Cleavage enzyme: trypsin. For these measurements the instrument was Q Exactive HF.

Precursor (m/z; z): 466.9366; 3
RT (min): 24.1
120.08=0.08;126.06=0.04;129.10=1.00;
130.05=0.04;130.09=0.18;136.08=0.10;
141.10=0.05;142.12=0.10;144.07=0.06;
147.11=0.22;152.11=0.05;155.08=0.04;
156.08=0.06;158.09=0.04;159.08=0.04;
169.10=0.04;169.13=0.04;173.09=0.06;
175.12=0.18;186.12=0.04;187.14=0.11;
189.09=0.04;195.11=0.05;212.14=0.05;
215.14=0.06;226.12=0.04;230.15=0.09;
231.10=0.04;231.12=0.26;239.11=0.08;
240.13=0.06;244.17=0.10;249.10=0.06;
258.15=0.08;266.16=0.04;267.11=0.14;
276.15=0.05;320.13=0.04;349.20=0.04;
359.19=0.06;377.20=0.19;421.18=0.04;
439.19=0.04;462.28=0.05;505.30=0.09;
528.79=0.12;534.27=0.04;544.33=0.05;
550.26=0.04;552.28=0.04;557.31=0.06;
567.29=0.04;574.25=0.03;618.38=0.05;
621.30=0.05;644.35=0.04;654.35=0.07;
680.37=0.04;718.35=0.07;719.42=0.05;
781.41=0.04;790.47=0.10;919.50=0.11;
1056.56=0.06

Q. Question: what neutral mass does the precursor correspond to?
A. From (m/z − 1.00728) × 3 we get 1397.788 Da.

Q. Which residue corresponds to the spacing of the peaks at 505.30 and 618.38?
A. The match is leucine or isoleucine (L/I): gap 113.08, residue mass 113.08.

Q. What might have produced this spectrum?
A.
1. LTKHEATLKTEK (confident, 99%)

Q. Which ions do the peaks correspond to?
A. 147.11 is y1, 276.15 is y2, 377.20 is y3, 505.30 is y4, 618.38 is y5, 719.42 is y6, 790.47 is y7, 919.50 is y8, 1056.56 is y9, 528.79 is y9(2+), 215.14 is b2, 680.37 is b6, 781.41 is b7, 129.10 is y1-18, 130.09 is y1-17, 258.15 is y2-18, 359.19 is y3-18, 462.28 is b4-18, 187.14 is a2, 439.19 is int. HEAT

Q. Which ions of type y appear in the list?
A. y1, y2, y3, y4, y5, y6, y7, y8 and y9.

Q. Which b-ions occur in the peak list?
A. b2, b6 and b7.

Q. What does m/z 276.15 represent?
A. That peak, m/z 276.15, is y2: the last 2 residues (EK), charge 1+.